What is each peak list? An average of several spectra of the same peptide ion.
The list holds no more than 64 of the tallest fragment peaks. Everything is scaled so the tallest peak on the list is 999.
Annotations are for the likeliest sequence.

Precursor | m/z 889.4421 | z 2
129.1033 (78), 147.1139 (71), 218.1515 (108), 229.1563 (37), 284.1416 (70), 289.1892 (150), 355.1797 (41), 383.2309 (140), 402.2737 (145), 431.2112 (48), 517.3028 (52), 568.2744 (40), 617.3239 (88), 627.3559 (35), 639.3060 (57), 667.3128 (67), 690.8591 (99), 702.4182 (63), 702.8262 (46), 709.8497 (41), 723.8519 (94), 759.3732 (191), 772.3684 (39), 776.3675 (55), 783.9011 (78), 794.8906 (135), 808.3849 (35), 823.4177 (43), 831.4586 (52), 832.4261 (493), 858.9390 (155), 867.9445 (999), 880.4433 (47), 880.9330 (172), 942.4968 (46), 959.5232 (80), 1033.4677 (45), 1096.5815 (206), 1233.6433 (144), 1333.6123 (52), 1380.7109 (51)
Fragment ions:
m/z 147.1139: y_1
m/z 218.1515: y_2
m/z 289.1892: y_3
m/z 402.2737: y_4
m/z 517.3028: y_5
m/z 702.4182: y_7
m/z 831.4586: y_8
m/z 959.5232: y_9
m/z 1096.5815: y_10
m/z 1233.6433: y_11
m/z 617.3239: y_11(2+)
m/z 1380.7109: y_12
m/z 690.8591: y_12(2+)
m/z 783.9011: y_13(2+)
m/z 832.4261: y_14(2+)
m/z 129.1033: y_1-18
m/z 942.4968: y_9-17
m/z 823.4177: y_14-18(2+)
m/z 772.3684: b_13-17(2+)
m/z 880.4433: precursor-18(2+)
m/z 880.9330: precursor-17(2+)
m/z 284.1416: internal PW
m/z 431.2112: internal PWF
m/z 568.2744: internal PWFH
Peptide matches:
- [Carbamyl]-APWFHHQEGKDIAAK (0.99)
PTMs: carbamylation on the N-terminus; Elemental formula: C81H116N24O22; Bonds covered: 13 of 14; Species: Escherichia coli

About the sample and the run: The sample derives from Escherichia coli. Peptide fragmentation: HCD.